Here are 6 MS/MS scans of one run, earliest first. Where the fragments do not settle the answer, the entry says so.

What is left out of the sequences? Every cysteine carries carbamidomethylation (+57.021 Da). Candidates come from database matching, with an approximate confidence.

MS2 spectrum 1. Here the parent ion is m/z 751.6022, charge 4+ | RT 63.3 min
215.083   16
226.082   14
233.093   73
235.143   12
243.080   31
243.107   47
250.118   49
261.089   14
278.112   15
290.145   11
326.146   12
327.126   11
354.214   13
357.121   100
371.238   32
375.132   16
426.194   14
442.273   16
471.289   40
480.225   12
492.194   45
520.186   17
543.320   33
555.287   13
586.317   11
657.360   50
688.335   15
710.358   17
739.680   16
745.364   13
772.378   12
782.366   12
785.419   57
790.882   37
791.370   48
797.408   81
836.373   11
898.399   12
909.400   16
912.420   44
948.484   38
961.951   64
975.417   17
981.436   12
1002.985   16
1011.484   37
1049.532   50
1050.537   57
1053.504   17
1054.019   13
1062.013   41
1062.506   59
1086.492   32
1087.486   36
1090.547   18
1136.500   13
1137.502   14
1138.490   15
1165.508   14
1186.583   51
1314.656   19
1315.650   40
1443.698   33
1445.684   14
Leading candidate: EMNYVNQTVVNEHEQHTYQNTAPVR via the M+2 peak (confidence 90%); else EMNYVN[Deamidated]QTVVNEHEQHTYQNTAPVR via the M+1 peak (confidence 5%)
Deamidation and a 13C precursor both add about 1 Da.
Chemical formula: C127H193N39O44S; Backbone bonds with an ion: 17 of 24; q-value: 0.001; Organism: Mytilus edulis; Precursor neutral mass: 3002.380 Da (M+2 peak); Residues whose order the peaks leave open: E1-M2, Y4-Q7, N11-E12, P23-R25
Explained peaks (first sequence): 233.093 a2; 243.080 b2-H2O; 243.107 int. NQ; 250.118 int. NY-CO; 261.089 b2; 278.112 int. NY; 354.214 y3-NH3; 357.121 b3-H2O; 371.238 y3; 375.132 b3; 442.273 y4; 520.186 b4-H2O; 543.320 y5; 657.360 y6; 782.366 y13-NH3++; 785.419 y7; 790.882 y13++; 912.420 y15++; 948.484 y8; 961.951 y16++; 1002.985 y17-NH3++; 1011.484 y17++; 1049.532 y9; 1050.537 y9 M+1; 1053.504 y18-NH3++; 1062.013 y18++; 1062.506 y18++ M+1; 1186.583 y10; 1314.656 y11; 1315.650 y11 M+1; 1443.698 y12

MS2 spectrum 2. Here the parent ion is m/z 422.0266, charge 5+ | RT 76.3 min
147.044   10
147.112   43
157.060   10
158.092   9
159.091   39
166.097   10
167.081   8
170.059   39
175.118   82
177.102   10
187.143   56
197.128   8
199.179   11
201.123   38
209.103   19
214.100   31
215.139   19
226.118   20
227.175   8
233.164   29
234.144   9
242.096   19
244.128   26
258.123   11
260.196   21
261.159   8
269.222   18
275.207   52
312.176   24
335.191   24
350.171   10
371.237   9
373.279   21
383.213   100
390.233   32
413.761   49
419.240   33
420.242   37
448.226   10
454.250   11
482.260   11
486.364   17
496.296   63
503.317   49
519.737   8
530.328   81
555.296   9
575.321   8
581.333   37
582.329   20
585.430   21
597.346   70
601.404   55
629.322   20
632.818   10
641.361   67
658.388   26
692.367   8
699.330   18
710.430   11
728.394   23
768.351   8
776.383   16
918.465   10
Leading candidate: TIREEFKDCTILTIAHR via the M+3 peak (confidence 99%)
Chemical formula: C91H151N27O28S; Backbone bonds with an ion: 10 of 16; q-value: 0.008; Precursor neutral mass: 2105.097 Da (M+3 peak); Residues whose order the peaks leave open: T1-I2, K7-I11
Explained peaks: 158.092 y1-NH3; 175.118 y1; 187.143 a2; 197.128 b2-H2O; 215.139 b2; 312.176 y2; 371.237 b3; 383.213 y3; 496.296 y4; 597.346 y5; 629.322 b5; 710.430 y6; 776.383 b6

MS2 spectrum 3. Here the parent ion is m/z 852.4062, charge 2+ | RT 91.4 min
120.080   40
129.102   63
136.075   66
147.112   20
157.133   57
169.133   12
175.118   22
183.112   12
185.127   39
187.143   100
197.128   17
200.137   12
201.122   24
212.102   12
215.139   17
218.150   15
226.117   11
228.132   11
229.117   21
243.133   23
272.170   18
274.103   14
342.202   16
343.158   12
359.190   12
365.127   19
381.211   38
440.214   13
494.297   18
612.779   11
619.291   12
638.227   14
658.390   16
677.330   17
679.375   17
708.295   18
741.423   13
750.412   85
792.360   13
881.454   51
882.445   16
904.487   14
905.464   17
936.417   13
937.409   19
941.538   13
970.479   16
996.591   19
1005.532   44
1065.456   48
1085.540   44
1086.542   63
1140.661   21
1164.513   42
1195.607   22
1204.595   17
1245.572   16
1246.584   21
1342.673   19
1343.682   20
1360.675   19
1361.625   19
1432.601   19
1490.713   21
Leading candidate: ALSGECGFMAANLYAK via the M+1 peak (confidence 99%)
Chemical formula: C74H115N19O23S2; Backbone bonds with an ion: 10 of 15; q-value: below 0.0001; Organism: Mytilus edulis; Precursor neutral mass: 1702.798 Da (M+1 peak); Residues whose order the peaks leave open: A1-L2, S3-E5, G7-F8, A11-N12
Explained peaks: 120.080 imm. F; 129.102 y1-H2O; 136.075 imm. Y; 147.112 y1; 157.133 a2; 185.127 b2; 200.137 y2-H2O; 201.122 y2-NH3; 218.150 y2; 274.103 int. SGE; 365.127 int. CGF; 381.211 y3; 440.214 b5-H2O; 494.297 y4; 679.375 y6; 750.412 y7; 881.454 y8; 1085.540 y10; 1086.542 y10 M+1; 1245.572 y11; 1246.584 y11 M+1

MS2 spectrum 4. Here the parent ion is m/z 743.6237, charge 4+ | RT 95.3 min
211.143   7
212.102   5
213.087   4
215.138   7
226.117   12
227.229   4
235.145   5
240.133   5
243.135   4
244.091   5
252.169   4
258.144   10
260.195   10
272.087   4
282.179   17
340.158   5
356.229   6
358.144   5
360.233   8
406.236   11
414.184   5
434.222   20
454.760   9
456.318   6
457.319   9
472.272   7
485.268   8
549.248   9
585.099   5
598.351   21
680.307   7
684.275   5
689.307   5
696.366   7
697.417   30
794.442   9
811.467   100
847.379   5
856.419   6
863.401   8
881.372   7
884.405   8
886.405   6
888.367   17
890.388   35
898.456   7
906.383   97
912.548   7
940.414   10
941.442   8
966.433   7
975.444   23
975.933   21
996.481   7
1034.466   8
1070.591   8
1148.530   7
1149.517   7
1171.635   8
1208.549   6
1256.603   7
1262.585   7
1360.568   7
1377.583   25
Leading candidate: NKIELVNPLAVSSDIDNNKPMEDSAEK via the M+1 peak (confidence 99%)
Chemical formula: C125H208N34O47S; Backbone bonds with an ion: 15 of 26; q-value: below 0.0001; Organism: Mytilus edulis; Precursor neutral mass: 2970.466 Da (M+1 peak); Residues whose order the peaks leave open: N1-I3, A10-V11, S12-I15, P20-E22, S24-K27
Explained peaks: 211.143 int. PL; 212.102 int. NP; 226.117 b2-NH3; 243.135 b4++; 258.144 y2-H2O; 282.179 int. PLA; 356.229 b3; 358.144 int. PME; 406.236 b7++; 434.222 y4; 454.760 b8++; 485.268 b4; 549.248 y5; 598.351 b5; 680.307 y12-H2O++; 689.307 y12++; 697.417 b6; 794.442 b7-NH3; 811.467 b7; 881.372 y16-H2O++; 888.367 y8-H2O; 890.388 y16++; 906.383 y8; 966.433 y18-H2O++; 975.444 y18++; 1034.466 y9; 1148.530 y10; 1262.585 y11; 1360.568 y12-NH3; 1377.583 y12

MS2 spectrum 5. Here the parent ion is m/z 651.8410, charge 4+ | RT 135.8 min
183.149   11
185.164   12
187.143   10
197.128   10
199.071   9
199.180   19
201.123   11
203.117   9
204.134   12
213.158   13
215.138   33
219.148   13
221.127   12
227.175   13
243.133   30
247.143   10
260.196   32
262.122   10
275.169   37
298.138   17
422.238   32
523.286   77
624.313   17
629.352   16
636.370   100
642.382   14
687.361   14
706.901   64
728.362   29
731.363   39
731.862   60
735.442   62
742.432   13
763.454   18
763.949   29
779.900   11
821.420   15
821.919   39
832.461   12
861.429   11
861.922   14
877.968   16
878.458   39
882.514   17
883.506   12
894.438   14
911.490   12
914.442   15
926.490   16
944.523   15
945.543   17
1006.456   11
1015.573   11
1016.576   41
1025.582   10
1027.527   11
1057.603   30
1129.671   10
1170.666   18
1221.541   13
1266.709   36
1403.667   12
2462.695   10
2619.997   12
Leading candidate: KLFGSDDNKELVDPYFVLTFAGK via the M+1 peak (confidence 90%)
Chemical formula: C122H183N27O36; Backbone bonds with an ion: 10 of 22; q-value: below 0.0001; Organism: Mytilus edulis; Precursor neutral mass: 2603.335 Da (M+1 peak); Residues whose order the peaks leave open: K1-L11, V12-D13, G22-K23
Explained peaks: 204.134 y2; 275.169 y3; 422.238 y4; 523.286 y5; 624.313 b11++; 636.370 y6; 731.363 b13++; 731.862 b13++ M+1; 735.442 y7; 779.900 b14++; 861.429 b15++; 882.514 y8; 1027.527 y18-NH3++

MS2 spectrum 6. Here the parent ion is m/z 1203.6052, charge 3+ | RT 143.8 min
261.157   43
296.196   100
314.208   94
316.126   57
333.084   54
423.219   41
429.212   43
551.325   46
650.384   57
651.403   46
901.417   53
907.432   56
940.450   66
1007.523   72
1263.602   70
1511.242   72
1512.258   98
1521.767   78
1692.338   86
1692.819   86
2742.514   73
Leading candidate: LISLCGDNTITLWEINDKGENTILEDVKEFK via the M+1 peak (confidence 40%); else LISLCGDNTITLWEIN[Deamidated]DKGENTILEDVKEFK (confidence 10%); else LISLCGDN[Deamidated]TITLWEINDKGENTILEDVKEFK (confidence 5%)
Deamidation and a 13C precursor both add about 1 Da.
Precursor neutral mass: 3607.794 Da (M+1 peak)
Explained peaks (first sequence): 296.196 b3-H2O; 314.208 b3; 316.126 int. WE; 333.084 int. CGD; 423.219 y3; 429.212 int. LWE; 551.325 y4; 650.384 y5; 1007.523 y8; 1511.242 y26++; 1521.767 y13

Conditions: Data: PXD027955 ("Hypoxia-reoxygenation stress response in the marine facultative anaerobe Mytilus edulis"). The sample is from Mytilus edulis. Experimental condition: material: digestive gland mitochondria; extract: phosphoprotein enrichment; treatment: hypoxia-reoxygenation (10 min anoxia, 15 min reoxygenation). Proteins were proteolysed with trypsin. Instrument: Q Exactive.